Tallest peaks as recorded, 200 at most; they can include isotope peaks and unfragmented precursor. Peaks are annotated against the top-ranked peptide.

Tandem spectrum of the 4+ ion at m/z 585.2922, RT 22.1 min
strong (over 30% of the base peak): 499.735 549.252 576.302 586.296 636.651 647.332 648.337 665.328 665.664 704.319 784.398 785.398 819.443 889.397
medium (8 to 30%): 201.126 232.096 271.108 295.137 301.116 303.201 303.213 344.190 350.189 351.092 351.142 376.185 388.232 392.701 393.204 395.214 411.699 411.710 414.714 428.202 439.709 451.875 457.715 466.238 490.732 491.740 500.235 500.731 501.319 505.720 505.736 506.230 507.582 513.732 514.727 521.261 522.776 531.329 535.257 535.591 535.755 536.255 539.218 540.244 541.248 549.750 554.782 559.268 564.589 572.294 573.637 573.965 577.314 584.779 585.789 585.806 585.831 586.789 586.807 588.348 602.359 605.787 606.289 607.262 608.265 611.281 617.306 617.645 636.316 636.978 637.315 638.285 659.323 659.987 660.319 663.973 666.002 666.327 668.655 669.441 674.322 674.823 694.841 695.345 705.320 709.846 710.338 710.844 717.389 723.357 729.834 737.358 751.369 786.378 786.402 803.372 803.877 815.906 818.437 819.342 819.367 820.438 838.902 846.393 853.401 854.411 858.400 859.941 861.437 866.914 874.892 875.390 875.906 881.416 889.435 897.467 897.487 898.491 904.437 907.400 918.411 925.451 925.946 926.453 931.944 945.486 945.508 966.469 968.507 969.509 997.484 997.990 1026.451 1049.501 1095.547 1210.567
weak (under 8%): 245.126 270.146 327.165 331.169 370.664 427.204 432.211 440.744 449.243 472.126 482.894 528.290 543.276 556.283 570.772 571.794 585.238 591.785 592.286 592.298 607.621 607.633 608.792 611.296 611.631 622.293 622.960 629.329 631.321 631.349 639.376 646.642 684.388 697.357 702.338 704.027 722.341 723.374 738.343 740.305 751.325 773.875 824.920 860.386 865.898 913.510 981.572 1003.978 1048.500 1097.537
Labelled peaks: y22+++ at 665.328, y7 at 647.332, y22+++ 13C at 665.664, y8 at 784.398, y6 at 576.302, y7 13C at 648.337, y21+++ 13C at 636.651, y8 13C at 785.398, b19++ at 846.393, y22+++ 13C2 at 666.002, y21+++ at 636.316, y22++ at 997.484, y3 at 303.201, y19++ at 859.941, y22++ 13C at 997.990, y8++ at 392.701, b3 at 232.096, y20+++ at 617.306, y20++ at 925.451, y8++ 13C at 393.204, y9 at 897.487, y20++ 13C at 925.946, y20++ 13C2 at 926.453, y10 at 968.507, y8 13C2 at 786.402, y20+++ 13C at 617.645, y19+++ at 573.637, y6-NH3 at 559.268, y18-NH3++ at 815.906, y7-H2O at 629.329, y24++ at 1097.537, b5 at 432.211, b4-H2O at 327.165, y9++ at 449.243
Ranked matches: {"SGSISGMAGGR(+14.02)GSGGHALHAGSEGVK": "30%"}
Observed mass: 2337.140 Da

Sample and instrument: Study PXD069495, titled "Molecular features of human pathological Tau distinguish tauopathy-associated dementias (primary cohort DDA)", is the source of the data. organism=Homo sapiens. Sample details: material: cerebral cortex; clinical group: chronic traumatic encephalopathy; extract: sarkosyl-insoluble fraction. Proteolysis was carried out with trypsin. The mass spectrometer was timsTOF Pro.